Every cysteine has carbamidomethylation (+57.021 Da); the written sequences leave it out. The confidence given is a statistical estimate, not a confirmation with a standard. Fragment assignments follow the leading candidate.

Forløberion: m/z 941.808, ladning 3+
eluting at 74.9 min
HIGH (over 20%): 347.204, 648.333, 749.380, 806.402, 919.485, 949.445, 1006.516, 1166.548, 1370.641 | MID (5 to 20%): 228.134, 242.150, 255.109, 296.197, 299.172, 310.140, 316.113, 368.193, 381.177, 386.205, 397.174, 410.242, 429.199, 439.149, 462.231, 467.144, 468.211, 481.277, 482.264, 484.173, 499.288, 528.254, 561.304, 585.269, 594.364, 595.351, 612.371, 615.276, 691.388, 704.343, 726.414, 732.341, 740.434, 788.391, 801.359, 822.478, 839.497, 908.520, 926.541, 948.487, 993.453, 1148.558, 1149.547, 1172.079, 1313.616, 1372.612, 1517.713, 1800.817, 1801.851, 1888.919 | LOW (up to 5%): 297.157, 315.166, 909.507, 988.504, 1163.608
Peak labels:
b_2: 228.134
internal IQ: 242.150
internal QVS-H2O: 297.157
b_3: 299.172
internal PPD: 310.140
internal QVS: 315.166
y_3: 347.204
b_4-H2O: 368.193
internal PPDA: 381.177
b_4: 386.205
internal SPPD: 397.174
y_4: 462.231
b_5-H2O: 481.277
b_5-NH3: 482.264
b_5: 499.288
y_5: 561.304
internal PPDAFG: 585.269
b_6-H2O: 594.364
b_6-NH3: 595.351
b_6: 612.371
y_6: 648.333
b_7: 740.434
y_7: 749.380
y_8-H2O: 788.391
y_8: 806.402
b_8-NH3: 822.478
b_8: 839.497
b_9-H2O: 908.520
b_9-NH3: 909.507
y_9: 919.485
b_9: 926.541
y_18²⁺: 949.445
y_10-H2O: 988.504
y_10: 1006.516
y_11: 1166.548
y_12: 1313.616
y_13: 1370.641
y_14: 1517.713
y_17: 1800.817
Proposed peptide: LNASLIQVSPPDAFGFCSLGTSVDTAR
Certainty: almost certain, 99%
Elemental formula: C123H195N33O41S
Theoretical neutral mass: 2822.3909 Da
Intensity explained: 80%
Bonds covered: 21 of 26
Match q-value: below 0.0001

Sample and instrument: The proteins had been digested by trypsin. The spectra were recorded with HCD fragmentation.